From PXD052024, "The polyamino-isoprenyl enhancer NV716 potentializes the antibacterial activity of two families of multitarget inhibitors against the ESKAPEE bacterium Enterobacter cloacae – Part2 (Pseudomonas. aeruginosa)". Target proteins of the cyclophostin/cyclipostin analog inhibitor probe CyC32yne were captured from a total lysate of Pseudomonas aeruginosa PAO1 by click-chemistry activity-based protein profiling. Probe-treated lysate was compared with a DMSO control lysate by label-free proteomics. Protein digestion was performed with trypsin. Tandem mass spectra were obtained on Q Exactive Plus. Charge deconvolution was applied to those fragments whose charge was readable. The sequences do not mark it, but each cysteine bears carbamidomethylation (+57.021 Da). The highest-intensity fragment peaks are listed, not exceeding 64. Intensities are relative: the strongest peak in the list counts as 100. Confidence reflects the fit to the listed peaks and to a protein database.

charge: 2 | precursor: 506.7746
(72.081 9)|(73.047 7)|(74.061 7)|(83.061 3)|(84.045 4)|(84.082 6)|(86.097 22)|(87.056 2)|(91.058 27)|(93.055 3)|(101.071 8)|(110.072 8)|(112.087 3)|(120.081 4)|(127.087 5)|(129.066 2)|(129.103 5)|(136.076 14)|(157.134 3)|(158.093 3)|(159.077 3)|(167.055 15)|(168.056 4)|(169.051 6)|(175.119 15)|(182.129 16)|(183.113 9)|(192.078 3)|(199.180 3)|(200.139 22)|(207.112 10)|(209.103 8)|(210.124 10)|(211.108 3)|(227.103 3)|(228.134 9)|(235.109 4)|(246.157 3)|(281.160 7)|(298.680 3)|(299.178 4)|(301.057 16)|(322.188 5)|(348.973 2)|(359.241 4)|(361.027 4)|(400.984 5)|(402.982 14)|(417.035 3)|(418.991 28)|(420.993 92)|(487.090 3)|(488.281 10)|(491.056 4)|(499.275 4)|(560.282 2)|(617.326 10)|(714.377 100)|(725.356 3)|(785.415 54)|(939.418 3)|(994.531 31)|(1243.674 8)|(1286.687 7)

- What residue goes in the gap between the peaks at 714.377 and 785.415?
  That is a gap of 71.038, so it matches alanine (A) (residue mass 71.037).

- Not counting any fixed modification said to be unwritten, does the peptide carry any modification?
  Nope.

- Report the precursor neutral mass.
  That works out to 1011.535 Da: (m/z − 1.00728) × 2.

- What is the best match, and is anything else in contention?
  QVAPEEALR
Estimated confidence: 99%

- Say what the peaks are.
  - 175.119: y1 +R
- 359.241: y3 +AL
- 488.281: y4 +E
- 617.326: y5 +E
- 714.377: y6 +P
- 785.415: y7 +A
- 228.134: b2 +QV
- 725.356: b7
- 158.093: y1-NH3
- 210.124: b2-H2O
- 211.108: b2-NH3
- 281.160: b3-H2O
- 101.071: a1
- 200.139: a2
- 227.103: PE internal
- 72.081: immonium V
- 84.045: immonium E-H2O
- 86.097: immonium L/I
- 112.087: immonium R-NH3

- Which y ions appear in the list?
  y1, y3, y4, y5, y6 and y7.

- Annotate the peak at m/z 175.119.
  The peak at m/z 175.119 is assigned to y1, which represents the last residue (R), charge 1+.

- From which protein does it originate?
  dTTP/UTP pyrophosphatase (PA4478, Q9HVU3), residues 131 to 139.

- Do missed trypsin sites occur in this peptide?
  None present.